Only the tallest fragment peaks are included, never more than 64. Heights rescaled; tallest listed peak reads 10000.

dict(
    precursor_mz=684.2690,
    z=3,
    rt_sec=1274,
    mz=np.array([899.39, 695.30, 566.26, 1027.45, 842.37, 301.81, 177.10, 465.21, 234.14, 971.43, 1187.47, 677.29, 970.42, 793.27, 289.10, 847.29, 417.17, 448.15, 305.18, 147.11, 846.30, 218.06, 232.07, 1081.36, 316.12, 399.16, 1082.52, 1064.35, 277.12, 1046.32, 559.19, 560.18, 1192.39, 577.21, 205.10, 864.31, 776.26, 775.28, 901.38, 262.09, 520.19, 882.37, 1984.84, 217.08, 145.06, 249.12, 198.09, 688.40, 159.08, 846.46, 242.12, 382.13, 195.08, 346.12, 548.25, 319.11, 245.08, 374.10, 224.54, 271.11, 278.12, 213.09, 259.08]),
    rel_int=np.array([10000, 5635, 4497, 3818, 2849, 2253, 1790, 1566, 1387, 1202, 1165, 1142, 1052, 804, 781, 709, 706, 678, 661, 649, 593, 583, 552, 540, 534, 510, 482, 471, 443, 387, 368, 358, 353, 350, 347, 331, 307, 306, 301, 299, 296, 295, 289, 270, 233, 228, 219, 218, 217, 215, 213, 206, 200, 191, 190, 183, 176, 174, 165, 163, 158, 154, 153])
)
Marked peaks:
ion	m/z
b2	145.06
y1	147.11
AS internal	159.08
GF-CO internal	177.10
GF internal	205.10
SE internal	217.08
C[+57.0215]G internal	218.06
AC[+57.0215] internal	232.07
y2	234.14
FE-CO internal	249.12
TC[+57.0215] internal	262.09
FE internal	277.12
AC[+57.0215]G internal	289.10
y3	305.18
b4	316.12
C[+57.0215]AS internal	319.11
C[+57.0215]GAG internal	346.12
b5-H2O	399.16
b5	417.17
C[+57.0215]SEA internal	448.15
y4	465.21
y5-H2O	548.25
b6-H2O	559.19
b6-NH3	560.18
y5	566.26
b6	577.21
y6-H2O	677.29
y6	695.30
b8-NH3	776.26
b8	793.27
y7	842.37
b9-H2O	846.30
b9-NH3	847.29
b9	864.31
y8-NH3	882.37
y8	899.39
y9	970.42
y10	1027.45
b11-NH3	1064.35
b11	1081.36
y11	1187.47
b13-NH3	1192.39
Candidate: GSGNTC[+57.0215]SEAC[+57.0215]GAGFETC[+57.0215]ASK - 0.99
Chemical formula: C78H123N25O34S3; Error: +1.2 ppm; Intensity explained: 86%; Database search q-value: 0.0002; Cleavage: one end was not made by the enzyme; Order not shown by the fragments: G1-S2, G3-N4, S7-E8

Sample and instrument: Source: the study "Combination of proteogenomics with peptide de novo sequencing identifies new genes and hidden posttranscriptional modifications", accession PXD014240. Sample organism: Sordaria macrospora. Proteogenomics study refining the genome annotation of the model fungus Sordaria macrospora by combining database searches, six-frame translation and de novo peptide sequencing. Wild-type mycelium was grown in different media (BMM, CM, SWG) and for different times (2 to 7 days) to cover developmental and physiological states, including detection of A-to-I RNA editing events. The protease used was trypsin.